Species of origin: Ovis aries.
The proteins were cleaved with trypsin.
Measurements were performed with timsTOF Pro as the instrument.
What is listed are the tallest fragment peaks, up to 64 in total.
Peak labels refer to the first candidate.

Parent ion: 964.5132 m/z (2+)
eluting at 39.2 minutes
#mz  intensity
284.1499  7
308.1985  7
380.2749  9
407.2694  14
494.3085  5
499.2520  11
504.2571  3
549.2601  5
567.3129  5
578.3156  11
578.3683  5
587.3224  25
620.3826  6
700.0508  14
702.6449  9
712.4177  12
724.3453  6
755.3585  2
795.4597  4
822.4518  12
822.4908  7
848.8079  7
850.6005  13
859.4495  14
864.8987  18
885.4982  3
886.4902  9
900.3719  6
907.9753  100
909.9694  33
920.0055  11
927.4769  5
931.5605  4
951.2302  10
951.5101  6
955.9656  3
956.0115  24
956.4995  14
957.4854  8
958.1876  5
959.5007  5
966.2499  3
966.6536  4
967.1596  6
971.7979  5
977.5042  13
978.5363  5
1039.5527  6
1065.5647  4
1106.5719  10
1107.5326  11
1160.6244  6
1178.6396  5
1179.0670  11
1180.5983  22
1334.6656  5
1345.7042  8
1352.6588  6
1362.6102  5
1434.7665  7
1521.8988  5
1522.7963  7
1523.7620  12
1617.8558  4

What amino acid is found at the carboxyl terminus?
Arginine (R)

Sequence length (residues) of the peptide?
A total of 17 residues.

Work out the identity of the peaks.
y5 = 587.3224, y8 = 977.5042, y9 = 1106.5719, y15(2+) = 859.4495, y16(2+) = 907.9753, b3 = 308.1985, b4 = 407.2694, b9 = 951.5101, b10 = 1065.5647, b11 = 1178.6396, b11-18 = 1160.6244, precursor-17(2+) = 956.0115, internal PVSTN = 499.2520

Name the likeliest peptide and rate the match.
1. IPPVSTNLENLYLQGNR (prob. 99%)

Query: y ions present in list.
y5, y8, y9, y15 and y16.

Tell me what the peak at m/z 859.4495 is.
Peak m/z 859.4495 -> y15(2+): the last 15 residues (PVSTNLENLYLQGNR), charge 2+.